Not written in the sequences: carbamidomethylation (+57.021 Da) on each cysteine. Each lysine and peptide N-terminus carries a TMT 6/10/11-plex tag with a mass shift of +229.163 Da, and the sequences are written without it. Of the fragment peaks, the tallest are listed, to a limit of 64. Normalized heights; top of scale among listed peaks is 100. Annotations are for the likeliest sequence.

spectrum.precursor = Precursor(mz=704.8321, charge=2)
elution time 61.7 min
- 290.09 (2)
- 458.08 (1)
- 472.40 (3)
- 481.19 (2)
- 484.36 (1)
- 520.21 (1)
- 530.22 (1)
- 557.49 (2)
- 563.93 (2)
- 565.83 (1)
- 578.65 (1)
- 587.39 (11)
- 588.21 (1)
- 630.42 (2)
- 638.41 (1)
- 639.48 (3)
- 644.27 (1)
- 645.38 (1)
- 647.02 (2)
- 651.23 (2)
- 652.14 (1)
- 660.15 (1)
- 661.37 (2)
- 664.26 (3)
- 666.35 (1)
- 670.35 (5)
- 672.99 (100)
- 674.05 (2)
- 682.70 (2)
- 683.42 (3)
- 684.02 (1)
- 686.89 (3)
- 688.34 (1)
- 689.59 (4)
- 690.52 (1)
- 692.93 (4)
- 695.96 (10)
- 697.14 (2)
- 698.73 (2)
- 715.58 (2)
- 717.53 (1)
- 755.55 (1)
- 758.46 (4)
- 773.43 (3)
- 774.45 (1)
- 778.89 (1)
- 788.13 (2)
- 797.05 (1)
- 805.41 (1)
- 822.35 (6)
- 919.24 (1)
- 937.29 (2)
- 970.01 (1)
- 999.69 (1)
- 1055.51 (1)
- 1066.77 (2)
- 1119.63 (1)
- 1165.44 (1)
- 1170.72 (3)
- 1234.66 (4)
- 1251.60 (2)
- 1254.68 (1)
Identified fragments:
472.40: b2
587.39: b3
588.21: b3 isotope
695.96: prec-H2O^2+
822.35: y6
1234.66: b8
Possible peptides:
1. LEDQM[+15.9949]QEDR | near certain, 99%
Chemical formula: C53[13C]4H94N15[15N]O23S
Monoisotopic mass: 1407.6503 Da
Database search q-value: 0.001
Protein match: Caveolae-associated protein 2 (Cavin2, Q63918)
Taxon: Mus musculus

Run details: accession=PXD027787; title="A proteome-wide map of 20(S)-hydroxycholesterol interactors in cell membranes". The sample was taken from Mus musculus. Sample details: strain: NIH3T3; material: cell lysate; extract: biotinylated 20(S)-hydroxycholesterol probe pulldown; method: TMT10plex labelling, real-time search. Peptides were generated by digestion with trypsin. Frag. method: CID. Low-resolution MS/MS; allow 0.5 m/z on fragment masses.